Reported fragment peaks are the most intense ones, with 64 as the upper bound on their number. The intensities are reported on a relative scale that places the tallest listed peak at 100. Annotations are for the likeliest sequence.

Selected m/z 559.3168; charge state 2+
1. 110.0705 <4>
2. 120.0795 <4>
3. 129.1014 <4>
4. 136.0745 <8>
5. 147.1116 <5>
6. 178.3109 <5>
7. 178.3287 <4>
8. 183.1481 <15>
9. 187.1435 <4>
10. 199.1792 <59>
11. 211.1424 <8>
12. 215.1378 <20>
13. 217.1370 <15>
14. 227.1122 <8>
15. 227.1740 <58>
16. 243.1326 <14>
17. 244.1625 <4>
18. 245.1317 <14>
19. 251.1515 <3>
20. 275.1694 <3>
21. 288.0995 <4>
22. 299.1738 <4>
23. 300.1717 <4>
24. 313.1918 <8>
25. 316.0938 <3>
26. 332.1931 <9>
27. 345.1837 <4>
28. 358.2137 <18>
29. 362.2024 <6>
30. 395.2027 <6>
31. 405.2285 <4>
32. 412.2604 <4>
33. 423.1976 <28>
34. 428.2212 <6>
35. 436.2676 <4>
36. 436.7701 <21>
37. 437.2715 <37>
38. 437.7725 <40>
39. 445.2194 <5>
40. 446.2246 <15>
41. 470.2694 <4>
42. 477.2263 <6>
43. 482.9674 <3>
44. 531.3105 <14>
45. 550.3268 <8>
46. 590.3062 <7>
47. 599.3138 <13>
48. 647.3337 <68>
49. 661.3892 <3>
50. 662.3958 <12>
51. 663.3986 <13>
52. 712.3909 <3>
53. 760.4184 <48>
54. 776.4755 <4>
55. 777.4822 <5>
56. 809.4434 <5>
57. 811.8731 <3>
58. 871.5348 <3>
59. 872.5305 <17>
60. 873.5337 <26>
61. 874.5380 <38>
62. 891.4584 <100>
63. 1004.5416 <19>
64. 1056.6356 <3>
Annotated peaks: 147.1116 [y1+]; 275.1694 [y3+]; 362.2024 [y4+]; 477.2263 [y5+]; 590.3062 [y6+]; 647.3337 [y7+]; 760.4184 [y8+]; 891.4584 [y9+]; 446.2246 [y9++]; 1004.5416 [y10+]; 227.1740 [b2+]; 358.2137 [b3+]; 129.1014 [y1-H2O+]; 199.1792 [a2+]; 217.1370 [int. LM-CO]; 245.1317 [int. LM]
Ranked matches:
- ILMLGLDSAGK (prob. 99%)
Elemental formula: C49H88N12O15S | Calculated monoisotopic mass: 1116.6213 Da | Intensity explained: 49% | Bond coverage: 9 of 10 | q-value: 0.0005 | Observed mass: 1116.619 Da | Order not shown by the fragments: A9-G10

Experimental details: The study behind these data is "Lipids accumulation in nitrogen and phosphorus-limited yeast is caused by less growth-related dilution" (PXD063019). The study's record names Yarrowia lipolytica and Rhodotorula toruloides. Sample conditions: strain: IFO0880; material: cells; method: label-free data-dependent acquisition, Orbitrap Fusion Lumos. The proteins were cleaved with trypsin. Fragmented using HCD.